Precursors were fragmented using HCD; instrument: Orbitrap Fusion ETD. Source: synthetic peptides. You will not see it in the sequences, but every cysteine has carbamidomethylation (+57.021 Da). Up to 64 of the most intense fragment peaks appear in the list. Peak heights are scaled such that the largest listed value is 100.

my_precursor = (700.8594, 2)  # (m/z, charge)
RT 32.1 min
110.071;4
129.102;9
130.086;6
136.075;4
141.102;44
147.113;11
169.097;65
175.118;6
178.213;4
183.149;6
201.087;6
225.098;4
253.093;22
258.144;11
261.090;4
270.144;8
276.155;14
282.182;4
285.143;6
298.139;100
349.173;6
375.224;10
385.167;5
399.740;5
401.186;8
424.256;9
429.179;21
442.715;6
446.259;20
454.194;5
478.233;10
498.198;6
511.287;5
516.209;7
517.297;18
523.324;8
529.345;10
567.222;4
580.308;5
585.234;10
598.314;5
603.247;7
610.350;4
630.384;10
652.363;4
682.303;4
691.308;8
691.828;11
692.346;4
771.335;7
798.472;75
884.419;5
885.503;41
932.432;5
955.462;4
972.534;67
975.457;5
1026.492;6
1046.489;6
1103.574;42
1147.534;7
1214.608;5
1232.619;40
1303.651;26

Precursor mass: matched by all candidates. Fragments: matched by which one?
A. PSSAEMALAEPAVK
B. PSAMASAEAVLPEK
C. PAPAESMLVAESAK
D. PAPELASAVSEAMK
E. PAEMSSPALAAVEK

E

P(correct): 99%
Identified fragments:
y1-H2O: 129.102
y1-NH3: 130.086
a2: 141.102
y1: 147.113
b2: 169.097
internal AE: 201.087
y2-H2O: 258.144
internal EM: 261.090
a3: 270.144
y2: 276.155
internal PAL: 282.182
b3: 298.139
y3: 375.224
y8(2+): 399.740
a4: 401.186
internal PALAA: 424.256
b4: 429.179
y4: 446.259
b5-H2O: 498.198
b5: 516.209
y5: 517.297
internal PALAAV: 523.324
b6-H2O: 585.234
b6: 603.247
y6: 630.384
precursor-NH3(2+): 692.346
b8: 771.335
y8: 798.472
b9: 884.419
y9: 885.503
b10: 955.462
y10: 972.534
b11: 1026.492
y11: 1103.574
y12-H2O: 1214.608
y12: 1232.619
y13: 1303.651